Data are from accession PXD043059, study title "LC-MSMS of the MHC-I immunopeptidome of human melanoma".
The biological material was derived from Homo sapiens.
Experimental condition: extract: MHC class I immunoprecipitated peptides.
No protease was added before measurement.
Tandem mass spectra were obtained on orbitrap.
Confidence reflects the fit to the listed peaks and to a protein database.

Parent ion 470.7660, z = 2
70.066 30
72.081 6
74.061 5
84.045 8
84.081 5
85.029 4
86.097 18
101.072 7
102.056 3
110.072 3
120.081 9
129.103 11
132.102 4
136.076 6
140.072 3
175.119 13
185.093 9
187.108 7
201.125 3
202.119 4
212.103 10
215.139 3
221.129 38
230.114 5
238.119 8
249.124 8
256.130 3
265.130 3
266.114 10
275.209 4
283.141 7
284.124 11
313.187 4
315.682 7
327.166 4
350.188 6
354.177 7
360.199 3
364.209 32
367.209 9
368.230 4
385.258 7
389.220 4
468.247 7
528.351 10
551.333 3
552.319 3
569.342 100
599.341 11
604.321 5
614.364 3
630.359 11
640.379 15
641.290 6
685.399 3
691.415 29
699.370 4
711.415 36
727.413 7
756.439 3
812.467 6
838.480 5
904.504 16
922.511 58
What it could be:
#1 QTAAPSPLR: 99%
Modifications: none
Calculated monoisotopic mass: 939.5138 Da
Precursor error: +3.9 ppm
Matched intensity: 46%
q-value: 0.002
Residues whose order the peaks leave open: P5-S6, P7-L8
Fragment matches: 70.07: immonium P, 74.06: immonium T, 84.05: immonium Q-NH3, 86.10: immonium L/I, 101.07: a1+, 175.12: y1+, 185.09: internal PS, 202.12: a2+, 212.10: b2-H2O+, 230.11: b2+, 238.12: internal APS-H2O, 256.13: internal APS, 283.14: b3-H2O+, 284.12: b3-NH3+, 327.17: internal AAPS, 354.18: b4-H2O+, 368.23: y3-NH3+, 385.26: y3+, 551.33: y5-H2O+, 552.32: y5-NH3+, 569.34: y5+, 640.38: y6+, 711.42: y7+, 812.47: y8+